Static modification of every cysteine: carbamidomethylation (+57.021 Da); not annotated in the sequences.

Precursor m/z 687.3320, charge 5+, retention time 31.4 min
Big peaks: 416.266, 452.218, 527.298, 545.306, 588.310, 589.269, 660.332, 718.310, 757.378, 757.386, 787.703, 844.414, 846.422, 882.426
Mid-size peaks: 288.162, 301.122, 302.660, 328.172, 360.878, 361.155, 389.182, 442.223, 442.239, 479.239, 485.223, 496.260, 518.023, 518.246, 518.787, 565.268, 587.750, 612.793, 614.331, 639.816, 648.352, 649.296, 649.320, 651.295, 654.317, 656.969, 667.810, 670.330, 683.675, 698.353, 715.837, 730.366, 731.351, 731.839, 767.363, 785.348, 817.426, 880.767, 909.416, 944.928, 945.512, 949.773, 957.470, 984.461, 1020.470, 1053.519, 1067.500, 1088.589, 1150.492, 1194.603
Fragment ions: 361.155 b(4); 416.266 y(4); 452.218 internal-PPQE; 527.298 y(5)-H2O; 545.306 y(5); 588.310 b(6); 589.269 internal-PDPAHA; 649.320 y(12)++; 654.317 b(13)-H2O++; 660.332 y(6); 731.839 b(14)++; 757.386 y(7); 767.363 b(15)++; 787.703 b(23)+++; 844.414 y(8); 984.461 b(19)++
Candidate sequences:
- AMASVKPMEPDPAHAPEAHAPPQEVSPDEALGR, 90%
Chemical formula: C147H230N42O49S2; Theoretical neutral mass: 3431.6238 Da; Explained intensity: 38%; Backbone bonds with an ion: 12 of 32; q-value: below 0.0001; Organism: Caulobacter vibrioides; Order taken from the database: A1-S4, V5-K6, P7-H14, P16-H19, A20-P21, P22-Q23, E24-V25, A30-R33

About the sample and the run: The sample analysed here came from Caulobacter vibrioides NA1000. Conditions of this sample: strain: NA1000; material: whole cells. Protein cleavage by trypsin. Mass spectrometer: timsTOF Pro.